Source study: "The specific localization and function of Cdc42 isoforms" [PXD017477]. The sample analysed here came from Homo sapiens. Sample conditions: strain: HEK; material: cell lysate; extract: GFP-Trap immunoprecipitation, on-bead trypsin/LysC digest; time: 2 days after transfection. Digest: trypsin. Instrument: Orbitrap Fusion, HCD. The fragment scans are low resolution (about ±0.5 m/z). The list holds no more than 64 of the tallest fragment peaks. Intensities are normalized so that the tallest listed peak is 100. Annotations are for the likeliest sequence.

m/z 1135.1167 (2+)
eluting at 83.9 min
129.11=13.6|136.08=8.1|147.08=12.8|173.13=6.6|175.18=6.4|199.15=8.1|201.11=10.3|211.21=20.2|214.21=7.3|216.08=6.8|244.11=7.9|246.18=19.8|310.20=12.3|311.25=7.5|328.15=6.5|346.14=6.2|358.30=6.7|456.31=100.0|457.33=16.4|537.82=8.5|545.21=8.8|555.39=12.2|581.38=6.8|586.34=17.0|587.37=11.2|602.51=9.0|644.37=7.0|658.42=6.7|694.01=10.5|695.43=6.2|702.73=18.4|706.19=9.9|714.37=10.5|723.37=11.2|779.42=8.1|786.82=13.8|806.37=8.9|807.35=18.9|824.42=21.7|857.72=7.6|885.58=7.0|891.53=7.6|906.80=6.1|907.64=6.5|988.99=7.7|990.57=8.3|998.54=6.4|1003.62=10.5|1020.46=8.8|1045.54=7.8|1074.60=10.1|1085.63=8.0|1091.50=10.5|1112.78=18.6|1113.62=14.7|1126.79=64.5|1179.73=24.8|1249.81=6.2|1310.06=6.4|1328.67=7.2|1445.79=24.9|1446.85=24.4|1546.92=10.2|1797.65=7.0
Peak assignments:
* 456.31 = y4
* 1445.79 = y13
* 1446.85 = y13 13C
* 824.42 = b7
* 246.18 = y2
* 807.35 = b7-NH3
* 586.34 = b5
* 129.11 = y1-H2O
* 147.08 = y1
* 555.39 = y5
* 723.37 = b6
* 1003.62 = b9-NH3 or b18-H2O 2+
* 1091.50 = b10
* 1546.92 = y14
* 1074.60 = b10-NH3
* 706.19 = b6-NH3
* 806.37 = b7-H2O
* 1020.46 = b9
* 136.08 = immonium Y
* 214.21 = a2
* 695.43 = a6
* 1249.81 = y11
First choice: QISQEHTPVALEAYFVPLVK
Confidence in the match: almost certain, 98%
Molecular formula: C106H165N25O30 | Monoisotopic mass: 2268.2154 Da | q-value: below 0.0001 | Protein: Serine/threonine-protein phosphatase 2A 65 kDa regulatory subunit A beta isoform (PPP2R1B, P30154) | Taxon: Homo sapiens | Residues whose order the peaks leave open: Q1-E5, P8-V9, L11-F15, P17-L18